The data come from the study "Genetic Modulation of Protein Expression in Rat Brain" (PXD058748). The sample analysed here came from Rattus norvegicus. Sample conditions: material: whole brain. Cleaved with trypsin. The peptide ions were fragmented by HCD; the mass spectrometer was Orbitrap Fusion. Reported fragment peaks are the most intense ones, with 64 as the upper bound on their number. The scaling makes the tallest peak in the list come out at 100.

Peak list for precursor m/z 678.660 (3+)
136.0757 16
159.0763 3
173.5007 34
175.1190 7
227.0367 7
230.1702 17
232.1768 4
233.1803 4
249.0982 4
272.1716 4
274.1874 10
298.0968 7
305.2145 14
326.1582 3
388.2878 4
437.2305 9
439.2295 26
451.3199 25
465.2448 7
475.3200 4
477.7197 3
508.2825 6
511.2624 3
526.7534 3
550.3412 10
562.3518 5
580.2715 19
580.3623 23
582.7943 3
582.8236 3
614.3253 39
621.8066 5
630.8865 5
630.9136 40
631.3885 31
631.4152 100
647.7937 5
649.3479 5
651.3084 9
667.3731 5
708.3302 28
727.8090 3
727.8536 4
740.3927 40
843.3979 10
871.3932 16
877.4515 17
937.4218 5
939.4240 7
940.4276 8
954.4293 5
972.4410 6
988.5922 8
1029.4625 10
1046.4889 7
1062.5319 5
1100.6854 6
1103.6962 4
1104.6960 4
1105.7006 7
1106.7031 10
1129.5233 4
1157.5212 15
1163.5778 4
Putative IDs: {"(+304.21)-C(+57.02)DAGYTGQHC(+57.02)EK(+304.21)": "99%"}
Modified residues: a TMTpro tag on the N-terminus, carbamidomethylation on C1, carbamidomethylation on C10 and a TMTpro tag on K12; Molecular formula: C72[13C]14H134N20[15N]4O28S2; Theoretical neutral mass: 2032.9592 Da; Matched intensity: 41%; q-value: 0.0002; Protein match: Transmembrane protein with EGF-like and two follistatin-like domains 2 (Tmeff2, A0A8I6GGQ4); Measured neutral mass: 2032.958 Da; Order taken from the database: none
Labelled peaks:
740.3927 → y3
708.3302 → b4
439.2295 → y4++
451.3199 → y1
580.3623 → y2
580.2715 → b2
877.4515 → y4
871.3932 → b5
136.0757 → imm Y
1157.5212 → b8
305.2145 → whole tag
843.3979 → a5
1029.4625 → b7
651.3084 → b3
465.2448 → b1
972.4410 → b6
954.4293 → b6-H2O
647.7937 → b9++
562.3518 → y2-H2O
1062.5319 → y6
727.8536 → y10++
1163.5778 → y7
1129.5233 → a8
727.8090 → b10++